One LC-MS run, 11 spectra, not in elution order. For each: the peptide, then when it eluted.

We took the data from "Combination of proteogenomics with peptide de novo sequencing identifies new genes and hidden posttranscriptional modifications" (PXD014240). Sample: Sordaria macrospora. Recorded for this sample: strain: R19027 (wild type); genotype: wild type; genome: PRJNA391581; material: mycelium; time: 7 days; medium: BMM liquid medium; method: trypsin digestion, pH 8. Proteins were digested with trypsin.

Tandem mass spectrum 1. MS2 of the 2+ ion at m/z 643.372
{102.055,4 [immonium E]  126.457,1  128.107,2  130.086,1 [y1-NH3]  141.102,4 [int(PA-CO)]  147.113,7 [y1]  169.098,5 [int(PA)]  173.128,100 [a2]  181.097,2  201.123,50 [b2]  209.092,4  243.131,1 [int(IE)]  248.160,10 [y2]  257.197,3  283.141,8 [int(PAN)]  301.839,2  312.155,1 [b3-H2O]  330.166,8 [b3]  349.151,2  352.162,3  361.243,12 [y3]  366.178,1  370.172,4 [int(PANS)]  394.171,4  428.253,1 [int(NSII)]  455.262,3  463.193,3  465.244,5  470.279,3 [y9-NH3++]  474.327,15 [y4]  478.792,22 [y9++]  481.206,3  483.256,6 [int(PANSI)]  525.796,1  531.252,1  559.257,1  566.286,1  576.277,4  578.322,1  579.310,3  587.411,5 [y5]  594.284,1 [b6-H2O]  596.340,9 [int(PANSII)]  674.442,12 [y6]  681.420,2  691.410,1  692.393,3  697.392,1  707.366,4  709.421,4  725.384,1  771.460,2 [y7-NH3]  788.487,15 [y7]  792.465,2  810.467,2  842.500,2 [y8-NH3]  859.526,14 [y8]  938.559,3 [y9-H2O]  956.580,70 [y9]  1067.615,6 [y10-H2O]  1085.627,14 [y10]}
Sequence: SIEPANSIILTK - near certain, 99%
RT (min): 47.3

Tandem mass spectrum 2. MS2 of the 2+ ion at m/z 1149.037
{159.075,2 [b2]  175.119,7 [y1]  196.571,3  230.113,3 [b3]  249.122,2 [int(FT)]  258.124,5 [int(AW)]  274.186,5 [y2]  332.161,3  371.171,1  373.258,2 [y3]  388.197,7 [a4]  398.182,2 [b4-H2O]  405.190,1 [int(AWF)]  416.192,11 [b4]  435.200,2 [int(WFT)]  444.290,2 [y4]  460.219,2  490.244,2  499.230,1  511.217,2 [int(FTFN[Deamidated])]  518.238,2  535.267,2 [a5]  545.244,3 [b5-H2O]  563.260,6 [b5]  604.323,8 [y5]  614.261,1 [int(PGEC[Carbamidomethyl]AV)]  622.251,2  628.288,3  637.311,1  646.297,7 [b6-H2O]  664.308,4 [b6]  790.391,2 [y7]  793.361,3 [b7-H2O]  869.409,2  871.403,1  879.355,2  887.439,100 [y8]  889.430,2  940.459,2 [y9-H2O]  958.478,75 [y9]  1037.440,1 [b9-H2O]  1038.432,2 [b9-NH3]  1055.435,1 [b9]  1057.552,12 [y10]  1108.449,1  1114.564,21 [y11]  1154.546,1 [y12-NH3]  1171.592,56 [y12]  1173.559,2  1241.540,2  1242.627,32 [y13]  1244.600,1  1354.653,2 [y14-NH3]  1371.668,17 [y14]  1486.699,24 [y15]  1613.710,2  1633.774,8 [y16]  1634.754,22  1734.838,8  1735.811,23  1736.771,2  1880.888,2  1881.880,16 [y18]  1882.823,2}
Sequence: SAAWFTFN[Deamidated]EAGGVAPGEC[Carbamidomethyl]AVVR - near certain, 99%
RT (min): 78.2

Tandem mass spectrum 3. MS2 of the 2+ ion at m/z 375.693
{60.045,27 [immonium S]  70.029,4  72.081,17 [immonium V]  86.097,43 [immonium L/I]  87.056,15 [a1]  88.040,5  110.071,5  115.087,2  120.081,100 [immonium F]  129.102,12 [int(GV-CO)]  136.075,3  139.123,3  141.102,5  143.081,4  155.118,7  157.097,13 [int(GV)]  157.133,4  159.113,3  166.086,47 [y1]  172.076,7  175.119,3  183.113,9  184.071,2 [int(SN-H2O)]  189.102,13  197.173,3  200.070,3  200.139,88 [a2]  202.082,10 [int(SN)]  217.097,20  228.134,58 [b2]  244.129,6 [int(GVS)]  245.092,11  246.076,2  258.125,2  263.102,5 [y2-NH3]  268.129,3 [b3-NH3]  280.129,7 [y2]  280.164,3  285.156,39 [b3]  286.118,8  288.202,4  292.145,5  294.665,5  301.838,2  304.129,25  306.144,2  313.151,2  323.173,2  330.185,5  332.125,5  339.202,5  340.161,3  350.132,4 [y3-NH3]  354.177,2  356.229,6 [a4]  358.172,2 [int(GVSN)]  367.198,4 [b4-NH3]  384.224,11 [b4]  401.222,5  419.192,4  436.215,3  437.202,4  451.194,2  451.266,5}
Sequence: NIGVSNF - very likely, 90%
RT (min): 46.5

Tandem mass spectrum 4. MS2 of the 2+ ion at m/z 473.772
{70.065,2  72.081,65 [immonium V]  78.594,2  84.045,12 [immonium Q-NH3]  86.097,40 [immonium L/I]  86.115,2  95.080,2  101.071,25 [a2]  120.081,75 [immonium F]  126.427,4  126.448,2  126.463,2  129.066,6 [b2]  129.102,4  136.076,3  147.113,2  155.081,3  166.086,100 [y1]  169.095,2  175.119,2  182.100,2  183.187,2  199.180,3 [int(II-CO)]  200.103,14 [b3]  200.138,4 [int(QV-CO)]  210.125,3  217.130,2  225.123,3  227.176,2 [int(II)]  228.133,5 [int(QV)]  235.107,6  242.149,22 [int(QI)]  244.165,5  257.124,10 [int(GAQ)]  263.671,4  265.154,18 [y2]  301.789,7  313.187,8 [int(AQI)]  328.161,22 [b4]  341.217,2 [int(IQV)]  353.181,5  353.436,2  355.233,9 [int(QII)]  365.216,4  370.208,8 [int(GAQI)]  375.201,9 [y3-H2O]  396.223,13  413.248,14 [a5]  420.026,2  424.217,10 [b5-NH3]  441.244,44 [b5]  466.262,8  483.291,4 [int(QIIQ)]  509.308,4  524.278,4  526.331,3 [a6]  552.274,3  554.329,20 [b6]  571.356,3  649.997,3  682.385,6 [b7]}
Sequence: AGAQIIQVF - near certain, 99%
RT (min): 73.2

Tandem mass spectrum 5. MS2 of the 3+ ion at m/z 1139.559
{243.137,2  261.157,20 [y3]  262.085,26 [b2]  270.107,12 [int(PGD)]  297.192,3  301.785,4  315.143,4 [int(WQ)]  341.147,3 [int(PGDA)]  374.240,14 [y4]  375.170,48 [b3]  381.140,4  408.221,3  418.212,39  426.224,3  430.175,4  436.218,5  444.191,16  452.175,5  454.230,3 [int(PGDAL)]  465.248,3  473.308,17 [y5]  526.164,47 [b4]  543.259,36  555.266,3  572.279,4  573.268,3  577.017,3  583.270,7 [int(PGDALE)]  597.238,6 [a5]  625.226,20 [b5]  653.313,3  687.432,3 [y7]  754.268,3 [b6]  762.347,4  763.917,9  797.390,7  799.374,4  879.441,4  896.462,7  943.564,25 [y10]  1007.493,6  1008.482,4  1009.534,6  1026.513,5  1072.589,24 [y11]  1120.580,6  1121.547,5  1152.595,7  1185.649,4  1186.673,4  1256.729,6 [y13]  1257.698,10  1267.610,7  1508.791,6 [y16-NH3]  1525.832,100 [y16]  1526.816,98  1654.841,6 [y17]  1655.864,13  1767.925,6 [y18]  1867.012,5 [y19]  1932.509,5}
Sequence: NM[Oxidation]LC[Trioxidation]VEPGAVGTWQVLEPGDALEGAQTIVLGGK - very likely, 90%
RT (min): 117.2

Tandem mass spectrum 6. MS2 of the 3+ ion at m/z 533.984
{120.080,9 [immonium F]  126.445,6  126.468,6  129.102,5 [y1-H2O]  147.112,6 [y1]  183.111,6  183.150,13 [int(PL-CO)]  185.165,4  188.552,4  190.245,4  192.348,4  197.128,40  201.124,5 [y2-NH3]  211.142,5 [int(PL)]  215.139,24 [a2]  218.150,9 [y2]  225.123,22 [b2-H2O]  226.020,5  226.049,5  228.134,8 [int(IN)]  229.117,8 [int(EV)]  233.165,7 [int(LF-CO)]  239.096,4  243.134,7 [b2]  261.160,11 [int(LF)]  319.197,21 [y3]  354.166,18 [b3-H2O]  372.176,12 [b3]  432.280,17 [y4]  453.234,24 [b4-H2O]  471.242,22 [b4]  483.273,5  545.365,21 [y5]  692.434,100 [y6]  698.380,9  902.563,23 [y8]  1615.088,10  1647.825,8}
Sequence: EIEVINPLFLLTAK - near certain, 99%
RT (min): 106.9

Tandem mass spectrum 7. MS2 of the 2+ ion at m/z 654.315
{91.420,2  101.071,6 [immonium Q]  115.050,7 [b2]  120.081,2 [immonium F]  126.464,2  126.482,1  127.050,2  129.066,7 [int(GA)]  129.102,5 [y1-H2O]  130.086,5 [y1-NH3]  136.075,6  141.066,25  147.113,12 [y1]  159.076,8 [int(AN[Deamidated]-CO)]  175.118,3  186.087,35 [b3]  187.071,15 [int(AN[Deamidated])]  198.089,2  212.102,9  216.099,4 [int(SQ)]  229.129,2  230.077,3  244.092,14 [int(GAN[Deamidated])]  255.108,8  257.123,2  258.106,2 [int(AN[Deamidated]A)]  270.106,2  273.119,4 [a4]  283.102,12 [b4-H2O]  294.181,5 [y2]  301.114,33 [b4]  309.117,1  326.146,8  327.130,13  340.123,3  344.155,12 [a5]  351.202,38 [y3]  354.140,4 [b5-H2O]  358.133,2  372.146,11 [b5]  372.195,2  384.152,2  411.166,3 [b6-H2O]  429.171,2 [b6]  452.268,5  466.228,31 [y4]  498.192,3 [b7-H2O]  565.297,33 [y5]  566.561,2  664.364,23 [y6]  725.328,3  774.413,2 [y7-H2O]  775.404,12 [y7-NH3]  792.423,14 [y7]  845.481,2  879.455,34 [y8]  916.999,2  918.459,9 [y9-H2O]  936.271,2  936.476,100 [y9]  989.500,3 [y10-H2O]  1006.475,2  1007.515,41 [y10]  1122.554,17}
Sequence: GGAN[Deamidated]AGSQVVDGFK - near certain, 99%
RT (min): 33.1

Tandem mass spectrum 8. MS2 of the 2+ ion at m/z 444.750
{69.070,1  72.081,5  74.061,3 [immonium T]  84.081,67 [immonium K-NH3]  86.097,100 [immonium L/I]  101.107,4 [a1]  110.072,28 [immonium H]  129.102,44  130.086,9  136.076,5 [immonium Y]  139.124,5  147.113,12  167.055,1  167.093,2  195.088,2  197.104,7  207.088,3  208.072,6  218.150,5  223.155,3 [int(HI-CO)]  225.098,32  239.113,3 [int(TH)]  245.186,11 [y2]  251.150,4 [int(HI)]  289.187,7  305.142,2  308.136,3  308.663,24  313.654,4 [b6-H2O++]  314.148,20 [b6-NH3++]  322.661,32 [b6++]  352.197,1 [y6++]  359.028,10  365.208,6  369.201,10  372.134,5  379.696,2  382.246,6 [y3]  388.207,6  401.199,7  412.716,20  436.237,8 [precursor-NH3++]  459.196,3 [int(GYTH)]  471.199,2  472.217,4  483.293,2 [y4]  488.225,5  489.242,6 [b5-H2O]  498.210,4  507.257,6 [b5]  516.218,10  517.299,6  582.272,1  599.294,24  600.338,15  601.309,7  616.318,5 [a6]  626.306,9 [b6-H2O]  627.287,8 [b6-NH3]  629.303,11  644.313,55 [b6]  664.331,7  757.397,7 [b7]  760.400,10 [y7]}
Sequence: KGGYTHIL - near certain, 99%
RT (min): 13.0

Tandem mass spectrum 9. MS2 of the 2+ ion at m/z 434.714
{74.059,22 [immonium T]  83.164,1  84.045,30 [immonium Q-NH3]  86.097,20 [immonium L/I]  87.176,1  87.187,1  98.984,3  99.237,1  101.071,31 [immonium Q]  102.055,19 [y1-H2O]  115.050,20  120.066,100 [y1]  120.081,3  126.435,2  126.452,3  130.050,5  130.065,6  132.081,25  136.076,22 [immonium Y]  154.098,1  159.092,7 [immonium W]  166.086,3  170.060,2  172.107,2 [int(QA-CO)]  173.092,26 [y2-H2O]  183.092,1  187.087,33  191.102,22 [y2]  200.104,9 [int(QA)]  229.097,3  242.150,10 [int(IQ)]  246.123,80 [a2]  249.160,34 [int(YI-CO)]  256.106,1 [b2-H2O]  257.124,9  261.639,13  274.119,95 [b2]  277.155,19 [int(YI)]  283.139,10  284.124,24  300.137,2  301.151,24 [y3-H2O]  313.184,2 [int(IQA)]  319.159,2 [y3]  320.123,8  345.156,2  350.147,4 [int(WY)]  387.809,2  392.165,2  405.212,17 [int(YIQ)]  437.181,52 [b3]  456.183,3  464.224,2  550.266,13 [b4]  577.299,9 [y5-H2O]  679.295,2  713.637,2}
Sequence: SWYIQAT - very likely, 95%
RT (min): 53.9

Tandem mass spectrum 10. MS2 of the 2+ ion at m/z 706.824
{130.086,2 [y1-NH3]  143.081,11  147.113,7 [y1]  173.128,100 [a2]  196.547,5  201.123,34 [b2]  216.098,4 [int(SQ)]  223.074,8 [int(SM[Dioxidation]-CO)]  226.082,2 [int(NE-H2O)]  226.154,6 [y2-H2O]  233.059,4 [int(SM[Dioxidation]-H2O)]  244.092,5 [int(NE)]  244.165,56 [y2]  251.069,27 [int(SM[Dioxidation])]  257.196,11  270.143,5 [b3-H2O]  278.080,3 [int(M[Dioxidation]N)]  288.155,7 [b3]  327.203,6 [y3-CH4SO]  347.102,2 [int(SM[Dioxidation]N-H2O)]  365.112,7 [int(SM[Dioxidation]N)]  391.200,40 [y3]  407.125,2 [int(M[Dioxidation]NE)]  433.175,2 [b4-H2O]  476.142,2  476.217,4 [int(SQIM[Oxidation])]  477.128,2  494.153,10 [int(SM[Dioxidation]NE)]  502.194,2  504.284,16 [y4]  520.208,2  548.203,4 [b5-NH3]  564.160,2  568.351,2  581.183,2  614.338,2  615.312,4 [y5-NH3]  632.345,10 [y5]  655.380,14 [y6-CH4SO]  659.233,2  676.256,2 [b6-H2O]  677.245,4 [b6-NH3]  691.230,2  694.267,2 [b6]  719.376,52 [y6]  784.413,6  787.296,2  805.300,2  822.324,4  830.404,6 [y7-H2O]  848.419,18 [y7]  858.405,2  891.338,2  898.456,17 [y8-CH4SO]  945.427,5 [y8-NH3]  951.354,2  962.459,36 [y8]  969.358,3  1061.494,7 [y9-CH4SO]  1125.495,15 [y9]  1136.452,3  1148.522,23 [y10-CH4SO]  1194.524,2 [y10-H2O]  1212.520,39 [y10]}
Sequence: SLSM[Dioxidation]NESQIM[Oxidation]PK - very likely, 90%
RT (min): 18.8

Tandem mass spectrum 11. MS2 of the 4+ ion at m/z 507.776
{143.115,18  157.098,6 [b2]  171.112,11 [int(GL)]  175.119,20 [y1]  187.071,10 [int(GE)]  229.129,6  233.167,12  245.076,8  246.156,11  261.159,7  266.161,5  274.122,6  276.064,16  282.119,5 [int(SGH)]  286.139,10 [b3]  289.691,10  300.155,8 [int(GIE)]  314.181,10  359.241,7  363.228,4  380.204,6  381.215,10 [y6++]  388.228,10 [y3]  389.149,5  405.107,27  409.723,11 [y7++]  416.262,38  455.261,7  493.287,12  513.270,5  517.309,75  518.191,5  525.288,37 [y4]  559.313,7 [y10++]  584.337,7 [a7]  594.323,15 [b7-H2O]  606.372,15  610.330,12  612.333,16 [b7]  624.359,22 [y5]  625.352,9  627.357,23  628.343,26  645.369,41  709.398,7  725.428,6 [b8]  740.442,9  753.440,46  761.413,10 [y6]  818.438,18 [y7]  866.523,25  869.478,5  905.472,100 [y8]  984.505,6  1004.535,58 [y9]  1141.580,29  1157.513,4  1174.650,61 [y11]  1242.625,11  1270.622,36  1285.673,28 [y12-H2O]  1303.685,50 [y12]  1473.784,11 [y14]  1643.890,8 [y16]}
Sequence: VGEVGLGIEGLVSGHVHNVR - very likely, 90%
Another precursor seems to contribute: KHNILFIC[Carbamidomethyl]DEIQTGIAR, 4+, precursor 507.77. Ions: 246.16: y2 | 266.16: b2 | 359.24: y3 | 380.20: b3 | 416.26: y4 | 493.29: b4 | 517.31: y5 | 606.37: b5 | 645.37: y6 | 753.44: b6 | 866.52: b7 | 1141.58: b9 | 1270.62: b10
RT (min): 53.8